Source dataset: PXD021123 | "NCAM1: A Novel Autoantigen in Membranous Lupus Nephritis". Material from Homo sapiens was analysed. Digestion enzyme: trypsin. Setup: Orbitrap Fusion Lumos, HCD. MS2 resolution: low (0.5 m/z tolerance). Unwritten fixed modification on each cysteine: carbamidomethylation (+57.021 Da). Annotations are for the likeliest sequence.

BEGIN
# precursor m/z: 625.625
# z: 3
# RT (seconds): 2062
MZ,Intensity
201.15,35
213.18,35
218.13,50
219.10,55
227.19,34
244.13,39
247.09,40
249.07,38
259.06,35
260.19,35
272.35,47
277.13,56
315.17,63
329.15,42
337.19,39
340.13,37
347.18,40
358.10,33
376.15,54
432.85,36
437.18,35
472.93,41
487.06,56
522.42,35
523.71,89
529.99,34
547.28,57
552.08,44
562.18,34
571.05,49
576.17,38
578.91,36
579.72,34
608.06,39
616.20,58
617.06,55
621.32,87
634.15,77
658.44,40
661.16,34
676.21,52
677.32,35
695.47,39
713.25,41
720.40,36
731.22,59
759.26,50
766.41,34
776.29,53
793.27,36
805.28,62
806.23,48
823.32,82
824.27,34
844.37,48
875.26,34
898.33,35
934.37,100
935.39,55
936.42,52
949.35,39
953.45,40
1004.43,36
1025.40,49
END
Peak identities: 218.13 (y2), 347.18 (y3), 547.28 (y5), 676.21 (y6), 805.28 (y7), 934.37 (y8), 621.32 (y11++), 759.26 (y13++), 259.06 (b2), 358.10 (b3), 634.15 (b5), 731.22 (b6), 935.39 (y8 isotope)
Likeliest peptide: EEVM(+15.99)EPPLEEESLEAK
Certainty: 99%
Next best: none close
Mods: oxidation on M4; Molecular formula: C79H127N17O33S; Calculated mass: 1873.8503 Da; Matched intensity: 26%; Source protein: Nestin (NES, P48681); Protein positions: 1117-1132; Species: Homo sapiens; Measured neutral mass: 1873.853 Da; Residues whose order the peaks leave open: M4-E5, P7-L8, S12-L13, A15-K16